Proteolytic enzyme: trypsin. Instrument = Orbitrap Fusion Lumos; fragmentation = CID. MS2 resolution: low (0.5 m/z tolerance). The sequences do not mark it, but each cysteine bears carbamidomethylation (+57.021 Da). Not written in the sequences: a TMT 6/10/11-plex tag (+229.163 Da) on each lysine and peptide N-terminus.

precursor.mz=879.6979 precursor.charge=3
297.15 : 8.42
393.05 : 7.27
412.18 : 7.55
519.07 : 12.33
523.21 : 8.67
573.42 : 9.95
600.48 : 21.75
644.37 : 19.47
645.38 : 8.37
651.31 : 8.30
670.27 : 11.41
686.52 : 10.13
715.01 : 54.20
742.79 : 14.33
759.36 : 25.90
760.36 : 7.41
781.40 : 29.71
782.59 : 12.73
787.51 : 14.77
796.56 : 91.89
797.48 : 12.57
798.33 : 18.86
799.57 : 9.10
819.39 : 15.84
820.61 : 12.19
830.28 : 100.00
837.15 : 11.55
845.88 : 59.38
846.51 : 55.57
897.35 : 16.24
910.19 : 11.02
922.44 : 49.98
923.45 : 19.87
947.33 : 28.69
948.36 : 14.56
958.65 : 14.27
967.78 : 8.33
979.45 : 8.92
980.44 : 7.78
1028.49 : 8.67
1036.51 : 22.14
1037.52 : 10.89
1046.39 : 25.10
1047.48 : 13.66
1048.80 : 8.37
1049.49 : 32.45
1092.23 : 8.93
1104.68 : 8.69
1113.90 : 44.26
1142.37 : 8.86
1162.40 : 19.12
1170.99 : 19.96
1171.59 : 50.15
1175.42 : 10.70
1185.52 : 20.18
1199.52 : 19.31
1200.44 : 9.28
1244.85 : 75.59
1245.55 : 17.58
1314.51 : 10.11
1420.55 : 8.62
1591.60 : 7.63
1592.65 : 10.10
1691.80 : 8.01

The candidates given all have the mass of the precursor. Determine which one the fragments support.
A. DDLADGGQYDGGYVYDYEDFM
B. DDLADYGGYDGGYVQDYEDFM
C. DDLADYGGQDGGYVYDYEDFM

Candidate B.

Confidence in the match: 99%
Assigned peaks: 297.15 = y2 | 412.18 = y3 | 819.39 = y6 | 947.33 = y7 | 1046.39 = y8 | 573.42 = b3 | 644.37 = b4 | 759.36 = b5 | 922.44 = b6 | 979.45 = b7 | 1036.51 = b8 | 1199.52 = b9 | 1314.51 = b10 | 686.52 = b11^2+ | 715.01 = b12^2+ | 1591.60 = b13 | 796.56 = b13^2+ | 845.88 = b14^2+ | 910.19 = b15^2+ | 967.78 = b16^2+ | 1048.80 = b17^2+ | 1113.90 = b18^2+ | 1170.99 = b19^2+ | 1244.85 = b20^2+ | 523.21 = y4-H2O | 1028.49 = y8-H2O | 1420.55 = y12-H2O | 787.51 = b13-H2O^2+ | 958.65 = b16-H2O^2+ | 1104.68 = b18-H2O^2+ | 645.38 = b4 M+1 | 760.36 = b5 M+1 | 923.45 = b6 M+1 | 948.36 = y7 M+1 | 1037.52 = b8 M+1 | 1047.48 = y8 M+1 | 1200.44 = b9 M+1